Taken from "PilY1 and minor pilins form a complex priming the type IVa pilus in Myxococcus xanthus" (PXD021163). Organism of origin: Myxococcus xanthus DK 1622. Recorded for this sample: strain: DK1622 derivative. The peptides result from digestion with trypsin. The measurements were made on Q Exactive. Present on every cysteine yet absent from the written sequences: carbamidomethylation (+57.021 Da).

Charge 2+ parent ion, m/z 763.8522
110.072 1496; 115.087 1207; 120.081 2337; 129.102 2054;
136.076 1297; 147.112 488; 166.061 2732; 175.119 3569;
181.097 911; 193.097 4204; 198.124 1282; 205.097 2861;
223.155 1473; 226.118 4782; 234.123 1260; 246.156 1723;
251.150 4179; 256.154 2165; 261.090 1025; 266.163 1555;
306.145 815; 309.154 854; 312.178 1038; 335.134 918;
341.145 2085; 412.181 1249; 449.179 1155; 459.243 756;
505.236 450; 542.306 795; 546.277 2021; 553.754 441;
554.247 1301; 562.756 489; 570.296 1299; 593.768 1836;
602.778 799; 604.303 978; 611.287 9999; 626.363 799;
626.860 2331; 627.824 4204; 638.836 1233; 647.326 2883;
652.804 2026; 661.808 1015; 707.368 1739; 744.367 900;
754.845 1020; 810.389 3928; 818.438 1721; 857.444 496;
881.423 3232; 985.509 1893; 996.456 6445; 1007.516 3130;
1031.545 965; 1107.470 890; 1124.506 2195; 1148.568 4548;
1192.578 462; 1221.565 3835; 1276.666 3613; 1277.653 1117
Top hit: FGTPQDAYTSFHR (prob. 99%)
Modified residues: none
Elemental formula: C69H95N19O21
Theoretical neutral mass: 1525.6950 Da
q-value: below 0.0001
From protein: Lipoprotein (MXAN_5792, Q1D094)
Species: Myxococcus xanthus
Ion assignments:
110.072 1496 [imm. H]; 115.087 1207 [none]; 120.081 2337 [imm. F]; 129.102 2054 [none];
136.076 1297 [imm. Y]; 147.112 488 [none]; 166.061 2732 [none]; 175.119 3569 [y1];
181.097 911 [none]; 193.097 4204 [none]; 198.124 1282 [int. PQ-CO]; 205.097 2861 [b2];
223.155 1473 [none]; 226.118 4782 [int. PQ]; 234.123 1260 [none]; 246.156 1723 [none];
251.150 4179 [none]; 256.154 2165 [none]; 261.090 1025 [none]; 266.163 1555 [none];
306.145 815 [b3]; 309.154 854 [none]; 312.178 1038 [y2]; 335.134 918 [none];
341.145 2085 [int. PQD]; 412.181 1249 [int. PQDA]; 449.179 1155 [none]; 459.243 756 [y3];
505.236 450 [none]; 542.306 795 [none]; 546.277 2021 [y4]; 553.754 441 [y9-H2O++];
554.247 1301 [y9-NH3++]; 562.756 489 [y9++]; 570.296 1299 [none]; 593.768 1836 [none];
602.778 799 [y10-NH3++]; 604.303 978 [none]; 611.287 9999 [y10++]; 626.363 799 [none];
626.860 2331 [none]; 627.824 4204 [none]; 638.836 1233 [none]; 647.326 2883 [y5];
652.804 2026 [y11-H2O++]; 661.808 1015 [y11++]; 707.368 1739 [none]; 744.367 900 [none];
754.845 1020 [prec-H2O++]; 810.389 3928 [y6]; 818.438 1721 [none]; 857.444 496 [none];
881.423 3232 [y7]; 985.509 1893 [none]; 996.456 6445 [y8]; 1007.516 3130 [none];
1031.545 965 [none]; 1107.470 890 [none]; 1124.506 2195 [y9]; 1148.568 4548 [none];
1192.578 462 [none]; 1221.565 3835 [y10]; 1276.666 3613 [none]; 1277.653 1117 [none]